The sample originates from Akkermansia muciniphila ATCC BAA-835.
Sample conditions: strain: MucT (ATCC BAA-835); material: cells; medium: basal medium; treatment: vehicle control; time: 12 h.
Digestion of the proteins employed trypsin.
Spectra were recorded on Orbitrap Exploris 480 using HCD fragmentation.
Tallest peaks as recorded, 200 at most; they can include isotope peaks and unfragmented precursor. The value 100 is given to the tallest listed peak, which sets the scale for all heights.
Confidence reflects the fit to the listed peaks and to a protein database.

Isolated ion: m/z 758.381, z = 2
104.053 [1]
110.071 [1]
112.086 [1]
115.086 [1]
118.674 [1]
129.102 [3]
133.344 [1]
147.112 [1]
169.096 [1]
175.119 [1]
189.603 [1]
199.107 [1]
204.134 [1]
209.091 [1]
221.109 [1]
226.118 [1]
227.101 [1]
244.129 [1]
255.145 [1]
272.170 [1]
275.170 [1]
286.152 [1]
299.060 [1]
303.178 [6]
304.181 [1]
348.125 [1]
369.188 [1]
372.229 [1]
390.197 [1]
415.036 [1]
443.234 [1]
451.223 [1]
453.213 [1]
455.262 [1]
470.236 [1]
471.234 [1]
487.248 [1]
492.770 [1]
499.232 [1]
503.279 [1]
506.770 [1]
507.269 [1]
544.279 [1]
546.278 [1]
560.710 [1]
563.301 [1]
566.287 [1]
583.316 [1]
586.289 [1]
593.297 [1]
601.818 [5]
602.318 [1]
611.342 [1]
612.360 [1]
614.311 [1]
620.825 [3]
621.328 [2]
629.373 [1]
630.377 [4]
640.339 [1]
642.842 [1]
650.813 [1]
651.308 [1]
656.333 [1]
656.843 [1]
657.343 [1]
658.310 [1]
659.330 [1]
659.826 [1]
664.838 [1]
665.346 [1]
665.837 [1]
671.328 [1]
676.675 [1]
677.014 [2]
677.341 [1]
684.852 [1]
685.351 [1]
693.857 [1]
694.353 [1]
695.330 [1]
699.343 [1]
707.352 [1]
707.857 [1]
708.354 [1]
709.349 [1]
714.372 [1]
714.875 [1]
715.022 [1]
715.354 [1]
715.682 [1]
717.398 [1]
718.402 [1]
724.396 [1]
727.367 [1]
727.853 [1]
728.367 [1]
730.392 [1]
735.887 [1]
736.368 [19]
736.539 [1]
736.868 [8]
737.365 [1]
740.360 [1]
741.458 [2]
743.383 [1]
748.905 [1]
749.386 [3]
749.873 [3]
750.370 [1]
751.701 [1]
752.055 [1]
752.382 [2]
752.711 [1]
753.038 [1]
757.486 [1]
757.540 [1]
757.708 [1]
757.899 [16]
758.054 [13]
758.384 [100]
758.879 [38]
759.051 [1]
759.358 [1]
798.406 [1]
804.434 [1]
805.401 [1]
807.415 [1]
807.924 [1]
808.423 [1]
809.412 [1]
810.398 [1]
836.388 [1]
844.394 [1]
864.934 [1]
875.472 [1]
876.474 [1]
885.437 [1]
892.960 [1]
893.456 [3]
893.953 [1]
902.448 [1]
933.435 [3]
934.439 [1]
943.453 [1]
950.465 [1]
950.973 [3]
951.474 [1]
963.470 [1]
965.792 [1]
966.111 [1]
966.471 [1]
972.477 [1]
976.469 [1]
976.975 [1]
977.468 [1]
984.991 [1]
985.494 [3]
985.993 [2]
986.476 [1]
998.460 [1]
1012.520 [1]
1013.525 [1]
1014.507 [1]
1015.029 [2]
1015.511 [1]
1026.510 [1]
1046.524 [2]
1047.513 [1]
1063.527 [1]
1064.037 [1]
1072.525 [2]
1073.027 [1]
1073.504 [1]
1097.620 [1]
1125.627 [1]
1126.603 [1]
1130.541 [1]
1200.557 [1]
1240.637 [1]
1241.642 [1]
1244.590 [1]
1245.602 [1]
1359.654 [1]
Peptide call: TPDRLPEYTGNPR
Probability: 0.99
PTMs: none; Formula: C65H102N20O22; Calculated monoisotopic mass: 1514.7478 Da; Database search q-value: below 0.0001; From protein: Lipoprotein (Amuc_0074, B2ULD0); Protein positions: 84-96; Organism: Akkermansia muciniphila; Measured neutral mass: 1514.747 Da
Assigned peaks:
175.119,y1
272.170,y2
443.234,y4
544.279,y5
707.352,y6
836.388,y7
933.435,y8
1046.524,y9
601.818,y10++
659.330,y11++
199.107,b2
470.236,b4
583.316,b5
809.412,b7
972.477,b8
1130.541,b10
1244.590,b11
671.328,b12++
255.145,y2-NH3
369.188,y3-NH3
593.297,y10-NH3++
650.813,y11-NH3++
699.343,y12-NH3++
453.213,b4-NH3
566.287,b5-NH3
749.386,prec-H2O++
749.873,prec-NH3++
758.384,prec++
112.086,immonium R-NH3
602.318,y10++ isotope
708.354,y6 isotope
750.370,prec-NH3++ isotope
758.879,prec++ isotope
934.439,y8 isotope
1245.602,b11 isotope